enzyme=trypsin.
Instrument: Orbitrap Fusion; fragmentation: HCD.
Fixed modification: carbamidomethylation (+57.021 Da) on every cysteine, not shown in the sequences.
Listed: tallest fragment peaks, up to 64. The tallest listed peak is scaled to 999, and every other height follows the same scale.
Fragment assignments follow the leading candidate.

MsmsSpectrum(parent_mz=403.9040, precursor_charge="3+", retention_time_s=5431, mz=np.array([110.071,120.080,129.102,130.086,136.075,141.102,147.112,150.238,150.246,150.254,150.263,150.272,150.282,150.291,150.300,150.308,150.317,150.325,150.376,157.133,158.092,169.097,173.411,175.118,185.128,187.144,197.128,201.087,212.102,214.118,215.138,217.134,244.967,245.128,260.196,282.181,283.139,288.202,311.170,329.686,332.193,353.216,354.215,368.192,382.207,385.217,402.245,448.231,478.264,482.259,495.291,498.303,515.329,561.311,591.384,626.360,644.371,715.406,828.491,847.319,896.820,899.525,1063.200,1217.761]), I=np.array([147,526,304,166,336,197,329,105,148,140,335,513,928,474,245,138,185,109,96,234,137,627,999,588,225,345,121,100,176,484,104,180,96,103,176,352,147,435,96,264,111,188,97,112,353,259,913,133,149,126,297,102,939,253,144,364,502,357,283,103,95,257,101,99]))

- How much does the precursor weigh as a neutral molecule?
  1208.690 Da, where the mass equals 3 times (m/z − 1.00728).

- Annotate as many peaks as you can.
  158.09	y(1)-17
175.12	y(1)
214.12	b(2)
282.18	internal-PAL
283.14	internal-NPA
288.20	y(2)
311.17	b(3)
353.22	internal-PALA
354.22	a(4)
382.21	b(4)
385.22	y(3)-17
402.25	y(3)
478.26	b(5)-17
482.26	internal-PALAE
495.29	b(5)
498.30	y(4)-17
515.33	y(4)
626.36	y(5)-18
644.37	y(5)
715.41	y(6)
828.49	y(7)
899.53	y(8)

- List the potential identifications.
  VNPALAELNLR
Assignment confidence: 0.99
Could also be: nothing close